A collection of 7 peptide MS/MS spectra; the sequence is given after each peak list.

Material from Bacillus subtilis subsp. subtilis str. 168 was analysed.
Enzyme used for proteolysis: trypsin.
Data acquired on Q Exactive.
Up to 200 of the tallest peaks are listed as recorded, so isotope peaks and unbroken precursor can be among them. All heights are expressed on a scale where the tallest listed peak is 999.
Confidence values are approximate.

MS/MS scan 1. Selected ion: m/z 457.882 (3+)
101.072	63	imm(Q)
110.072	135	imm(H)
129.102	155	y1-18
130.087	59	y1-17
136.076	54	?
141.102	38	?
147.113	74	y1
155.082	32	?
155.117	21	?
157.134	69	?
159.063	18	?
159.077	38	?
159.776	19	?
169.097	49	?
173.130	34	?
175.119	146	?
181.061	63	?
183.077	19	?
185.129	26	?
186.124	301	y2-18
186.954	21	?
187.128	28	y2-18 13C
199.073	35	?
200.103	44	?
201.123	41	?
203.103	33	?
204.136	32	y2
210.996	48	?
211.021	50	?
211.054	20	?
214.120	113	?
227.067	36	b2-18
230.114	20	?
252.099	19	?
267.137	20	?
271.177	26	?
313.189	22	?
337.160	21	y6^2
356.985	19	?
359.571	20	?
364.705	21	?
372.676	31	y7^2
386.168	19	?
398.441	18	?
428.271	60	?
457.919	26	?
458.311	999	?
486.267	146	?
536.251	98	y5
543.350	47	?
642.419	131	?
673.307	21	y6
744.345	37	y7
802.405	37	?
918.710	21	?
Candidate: EDAQAIAHGC[+71.0371]TGK - 90%

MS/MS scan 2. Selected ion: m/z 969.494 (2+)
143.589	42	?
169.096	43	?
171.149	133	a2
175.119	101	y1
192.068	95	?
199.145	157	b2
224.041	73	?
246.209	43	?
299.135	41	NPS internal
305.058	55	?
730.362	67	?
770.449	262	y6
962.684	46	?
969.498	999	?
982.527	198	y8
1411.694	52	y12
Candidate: VVVDNPSNMPDPQKIER - 90%

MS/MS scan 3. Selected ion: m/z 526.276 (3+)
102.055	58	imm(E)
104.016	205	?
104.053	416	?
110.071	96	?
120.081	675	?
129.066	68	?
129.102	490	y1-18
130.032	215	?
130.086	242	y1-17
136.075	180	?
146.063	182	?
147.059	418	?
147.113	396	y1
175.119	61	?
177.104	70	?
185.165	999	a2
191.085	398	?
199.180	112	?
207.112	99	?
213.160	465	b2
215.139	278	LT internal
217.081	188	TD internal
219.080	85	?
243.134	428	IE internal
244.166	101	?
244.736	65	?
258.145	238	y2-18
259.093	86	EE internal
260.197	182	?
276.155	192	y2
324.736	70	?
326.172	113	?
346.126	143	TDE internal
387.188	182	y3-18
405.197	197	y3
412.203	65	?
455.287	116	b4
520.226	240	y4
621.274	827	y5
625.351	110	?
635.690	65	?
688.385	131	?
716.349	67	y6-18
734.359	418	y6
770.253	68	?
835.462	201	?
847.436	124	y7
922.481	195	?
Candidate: VIIETC[+71.0371]LLTDEEK - 90%

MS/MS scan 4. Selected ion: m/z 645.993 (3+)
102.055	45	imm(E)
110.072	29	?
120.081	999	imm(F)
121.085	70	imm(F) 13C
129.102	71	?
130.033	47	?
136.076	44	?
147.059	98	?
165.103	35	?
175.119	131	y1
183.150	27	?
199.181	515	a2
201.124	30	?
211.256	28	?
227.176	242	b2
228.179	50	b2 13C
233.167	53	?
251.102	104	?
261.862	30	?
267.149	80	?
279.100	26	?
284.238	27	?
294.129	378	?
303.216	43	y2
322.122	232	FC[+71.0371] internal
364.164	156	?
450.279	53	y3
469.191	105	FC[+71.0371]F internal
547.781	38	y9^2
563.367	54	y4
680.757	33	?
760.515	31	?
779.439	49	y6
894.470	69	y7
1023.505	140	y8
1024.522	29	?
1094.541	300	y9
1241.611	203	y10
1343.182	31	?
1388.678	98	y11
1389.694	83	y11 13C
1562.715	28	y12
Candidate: LLFC[+71.0371]FFAEDTDIFKR - 90%

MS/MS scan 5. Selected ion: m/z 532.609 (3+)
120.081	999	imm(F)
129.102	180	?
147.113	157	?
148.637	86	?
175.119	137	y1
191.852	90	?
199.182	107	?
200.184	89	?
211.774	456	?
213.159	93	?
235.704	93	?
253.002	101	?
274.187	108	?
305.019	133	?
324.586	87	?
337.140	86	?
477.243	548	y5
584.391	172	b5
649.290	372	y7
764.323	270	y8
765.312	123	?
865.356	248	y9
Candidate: RKVTVFTDGDGGTSR - 90%

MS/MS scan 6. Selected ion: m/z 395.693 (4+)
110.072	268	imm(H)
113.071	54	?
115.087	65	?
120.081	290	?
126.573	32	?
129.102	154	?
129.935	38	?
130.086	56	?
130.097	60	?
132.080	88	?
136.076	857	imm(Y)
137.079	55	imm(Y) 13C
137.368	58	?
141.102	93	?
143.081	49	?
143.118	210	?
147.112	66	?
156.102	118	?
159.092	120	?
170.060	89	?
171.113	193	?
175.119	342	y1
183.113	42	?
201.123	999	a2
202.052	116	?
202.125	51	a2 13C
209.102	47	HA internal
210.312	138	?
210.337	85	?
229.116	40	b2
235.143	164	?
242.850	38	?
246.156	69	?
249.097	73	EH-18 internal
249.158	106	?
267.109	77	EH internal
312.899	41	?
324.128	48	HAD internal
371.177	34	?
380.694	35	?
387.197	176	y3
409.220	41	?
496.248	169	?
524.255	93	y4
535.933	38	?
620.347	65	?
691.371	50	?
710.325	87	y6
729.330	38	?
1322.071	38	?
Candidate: DIVYIEHADHPDR - 90%

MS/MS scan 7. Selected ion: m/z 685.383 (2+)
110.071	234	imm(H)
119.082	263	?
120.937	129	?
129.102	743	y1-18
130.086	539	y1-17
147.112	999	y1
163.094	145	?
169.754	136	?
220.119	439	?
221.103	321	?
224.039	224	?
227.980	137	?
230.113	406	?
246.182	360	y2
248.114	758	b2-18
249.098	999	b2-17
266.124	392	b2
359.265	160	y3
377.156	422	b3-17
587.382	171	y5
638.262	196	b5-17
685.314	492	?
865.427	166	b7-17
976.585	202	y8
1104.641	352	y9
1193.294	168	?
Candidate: QHQFNKVELVK - 99%